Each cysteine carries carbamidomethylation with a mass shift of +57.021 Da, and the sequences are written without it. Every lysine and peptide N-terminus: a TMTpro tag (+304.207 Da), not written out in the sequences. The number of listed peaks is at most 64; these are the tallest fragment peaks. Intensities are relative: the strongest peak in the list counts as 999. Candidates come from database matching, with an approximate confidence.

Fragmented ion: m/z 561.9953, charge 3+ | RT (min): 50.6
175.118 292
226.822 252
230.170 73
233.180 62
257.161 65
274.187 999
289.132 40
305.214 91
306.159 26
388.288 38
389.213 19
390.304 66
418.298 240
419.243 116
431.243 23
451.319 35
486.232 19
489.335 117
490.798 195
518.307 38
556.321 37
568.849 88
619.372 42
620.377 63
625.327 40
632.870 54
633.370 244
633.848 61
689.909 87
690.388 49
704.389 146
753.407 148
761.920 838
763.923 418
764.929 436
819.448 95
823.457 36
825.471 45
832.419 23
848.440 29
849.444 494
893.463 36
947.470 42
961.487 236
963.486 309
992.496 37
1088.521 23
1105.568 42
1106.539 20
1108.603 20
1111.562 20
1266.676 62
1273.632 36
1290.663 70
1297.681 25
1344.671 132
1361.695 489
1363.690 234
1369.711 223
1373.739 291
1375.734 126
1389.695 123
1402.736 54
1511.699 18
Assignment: INGDKEIMR - 99%
Share of listed intensity explained: 20%; Bonds covered: 6 of 8; Neutral mass: 1682.964 Da; Residues whose order the peaks leave open: N2-D4
Fragment ions: y1 = 175.12; y2 = 306.16; y3 = 419.24; y5++ = 490.80; y8 = 1266.68; y8++ = 633.85; b1 = 418.30; b4 = 704.39; b5++ = 568.85; b6++ = 633.37; b7++ = 689.91; y2-NH3 = 289.13; y8-NH3++ = 625.33; a1 = 390.30; p-NH3+++ = 556.32; cleaved tag = 305.21

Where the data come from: Cleavage enzyme: trypsin. Spectra from Orbitrap Fusion Lumos.